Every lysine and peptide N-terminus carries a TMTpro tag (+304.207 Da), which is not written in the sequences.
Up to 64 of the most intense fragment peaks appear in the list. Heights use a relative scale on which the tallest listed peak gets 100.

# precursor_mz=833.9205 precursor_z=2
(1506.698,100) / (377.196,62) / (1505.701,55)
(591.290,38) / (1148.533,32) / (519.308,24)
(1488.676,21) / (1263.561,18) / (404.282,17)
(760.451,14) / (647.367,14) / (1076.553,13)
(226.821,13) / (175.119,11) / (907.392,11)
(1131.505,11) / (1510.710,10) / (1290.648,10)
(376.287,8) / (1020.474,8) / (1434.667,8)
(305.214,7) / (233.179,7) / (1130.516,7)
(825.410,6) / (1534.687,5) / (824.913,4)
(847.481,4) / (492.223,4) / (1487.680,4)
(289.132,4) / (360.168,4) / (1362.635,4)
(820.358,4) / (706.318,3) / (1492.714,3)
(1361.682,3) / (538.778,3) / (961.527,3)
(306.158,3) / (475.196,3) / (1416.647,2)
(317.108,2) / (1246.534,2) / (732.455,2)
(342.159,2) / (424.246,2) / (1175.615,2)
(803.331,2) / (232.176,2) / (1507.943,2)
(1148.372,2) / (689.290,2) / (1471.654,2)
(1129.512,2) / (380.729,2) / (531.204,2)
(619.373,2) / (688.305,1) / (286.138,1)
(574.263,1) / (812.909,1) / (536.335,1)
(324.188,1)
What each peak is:
| m/z | ion |
|---|---|
| 175.119 | y1 |
| 286.138 | internal VN[+0.9840]A |
| 289.132 | y2-NH3 |
| 305.214 | tag ion |
| 306.158 | y2 |
| 317.108 | internal SND |
| 360.168 | y3-NH3 |
| 376.287 | a1 |
| 377.196 | y3 |
| 404.282 | b1 |
| 475.196 | y4-NH3 |
| 492.223 | y4 |
| 519.308 | b2 |
| 574.263 | y5-NH3 |
| 591.290 | y5 |
| 619.373 | a3 |
| 647.367 | b3 |
| 688.305 | y6-H2O |
| 689.290 | y6-NH3 |
| 706.318 | y6 |
| 732.455 | a4 |
| 760.451 | b4 |
| 803.331 | y7-NH3 |
| 820.358 | y7 |
| 824.913 | prec-H2O++ |
| 825.410 | prec-NH3++ |
| 847.481 | b5 |
| 907.392 | y8 |
| 961.527 | b6 |
| 1020.474 | y9 |
| 1076.553 | b7 |
| 1130.516 | y10-H2O |
| 1131.505 | y10-NH3 |
| 1148.533 | y10 |
| 1175.615 | b8 |
| 1246.534 | y11-NH3 |
| 1263.561 | y11 |
| 1290.648 | b9 |
| 1361.682 | b10 |
| 1492.714 | b11 |
Candidate sequences:
1. VDQLSNDVN[+0.9840]AMR, 99%
Modifications: deamidation on N9
Elemental formula: C62[13C]7H116N18[15N]2O25S
Calculated mass: 1665.8317 Da
Precursor mass error: -3.1 ppm
Share of listed intensity explained: 60%
Backbone bonds with an ion: 11 of 11
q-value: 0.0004
Residues the ladder does not order: none

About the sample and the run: Cleavage enzyme: trypsin. The instrument used was Orbitrap Fusion Lumos.